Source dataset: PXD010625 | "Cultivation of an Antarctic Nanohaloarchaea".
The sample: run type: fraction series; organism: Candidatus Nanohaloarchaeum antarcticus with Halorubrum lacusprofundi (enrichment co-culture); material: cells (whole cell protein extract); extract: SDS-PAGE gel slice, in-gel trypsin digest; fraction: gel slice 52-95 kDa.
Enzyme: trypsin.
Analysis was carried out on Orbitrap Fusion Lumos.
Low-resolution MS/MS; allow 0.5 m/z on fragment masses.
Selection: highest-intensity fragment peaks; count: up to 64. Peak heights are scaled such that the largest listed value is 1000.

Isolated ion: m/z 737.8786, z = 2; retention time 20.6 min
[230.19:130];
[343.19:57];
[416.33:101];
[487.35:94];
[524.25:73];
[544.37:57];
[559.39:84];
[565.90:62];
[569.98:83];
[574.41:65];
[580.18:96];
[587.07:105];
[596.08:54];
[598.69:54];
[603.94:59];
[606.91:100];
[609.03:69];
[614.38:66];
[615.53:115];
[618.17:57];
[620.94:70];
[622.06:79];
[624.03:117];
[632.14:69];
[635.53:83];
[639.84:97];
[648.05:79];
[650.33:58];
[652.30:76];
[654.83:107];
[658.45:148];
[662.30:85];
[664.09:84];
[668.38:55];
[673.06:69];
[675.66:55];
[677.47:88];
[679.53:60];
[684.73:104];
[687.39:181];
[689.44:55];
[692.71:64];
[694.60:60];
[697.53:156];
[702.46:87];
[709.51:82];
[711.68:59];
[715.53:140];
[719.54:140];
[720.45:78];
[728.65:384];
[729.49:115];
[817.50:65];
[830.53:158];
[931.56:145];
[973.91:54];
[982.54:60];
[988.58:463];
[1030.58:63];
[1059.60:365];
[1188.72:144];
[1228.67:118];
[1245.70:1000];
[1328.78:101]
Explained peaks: 559.39 is y5 | 658.45 is y6 | 830.53 is y8 | 931.56 is y9 | 988.58 is y10 | 1059.60 is y11 | 1188.72 is y12 | 1245.70 is y13 | 687.39 is y14^2+ | 230.19 is b2 | 416.33 is b4 | 487.35 is b5 | 544.37 is b6 | 702.46 is b8 | 817.50 is b9 | 1030.58 is b11 | 615.53 is b13^2+ | 1328.78 is b14 | 1228.67 is y13-NH3 | 614.38 is y13-H2O^2+ | 728.65 is precursor-H2O^2+
Candidates, best first:
  TKGEAGTGDVNQAVK - almost certain, 99%
Modifications: none
Formula: C60H103N19O24
Stretches of unproven order: Q12-A13